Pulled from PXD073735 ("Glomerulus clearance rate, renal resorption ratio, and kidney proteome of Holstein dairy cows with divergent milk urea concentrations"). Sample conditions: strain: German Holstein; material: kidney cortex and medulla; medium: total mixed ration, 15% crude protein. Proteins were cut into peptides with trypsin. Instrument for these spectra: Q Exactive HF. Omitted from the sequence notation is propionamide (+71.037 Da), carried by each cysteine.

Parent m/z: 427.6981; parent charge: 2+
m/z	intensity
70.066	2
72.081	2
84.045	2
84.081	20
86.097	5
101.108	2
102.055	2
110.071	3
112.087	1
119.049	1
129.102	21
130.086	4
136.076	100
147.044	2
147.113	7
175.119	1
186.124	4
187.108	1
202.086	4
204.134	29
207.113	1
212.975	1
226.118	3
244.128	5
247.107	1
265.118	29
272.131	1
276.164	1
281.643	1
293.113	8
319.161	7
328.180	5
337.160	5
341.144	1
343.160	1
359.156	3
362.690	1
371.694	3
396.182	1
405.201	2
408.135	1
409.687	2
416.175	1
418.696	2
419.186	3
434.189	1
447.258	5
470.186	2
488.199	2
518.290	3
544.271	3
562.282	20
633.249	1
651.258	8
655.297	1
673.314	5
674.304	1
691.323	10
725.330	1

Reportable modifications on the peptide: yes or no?
No, none.

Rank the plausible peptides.
YEDKDGK
Probability: 99%

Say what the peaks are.
| m/z | ion |
|---|---|
| 84.045 | Imm-E-H2O |
| 84.081 | Imm-K-NH3 |
| 101.108 | Imm-K |
| 102.055 | Imm-E |
| 129.102 | y1-H2O |
| 130.086 | y1-NH3 |
| 136.076 | Imm-Y |
| 147.113 | y1 |
| 186.124 | y2-H2O |
| 187.108 | y2-NH3 |
| 204.134 | y2 |
| 244.128 | internal-DK |
| 265.118 | a2 |
| 281.643 | y5²⁺ |
| 293.113 | b2 |
| 319.161 | y3 |
| 337.160 | y6-H2O²⁺ |
| 359.156 | internal-DKD |
| 408.135 | b3 |
| 416.175 | internal-DKDG |
| 418.696 | precursor-H2O²⁺ |
| 419.186 | precursor-NH3²⁺ |
| 447.258 | y4 |
| 488.199 | internal-EDKD |
| 544.271 | y5-H2O |
| 562.282 | y5 |
| 633.249 | b5-H2O |
| 651.258 | b5 |
| 673.314 | y6-H2O |
| 674.304 | y6-NH3 |
| 691.323 | y6 |

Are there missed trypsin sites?
1; cleavage was missed after K4.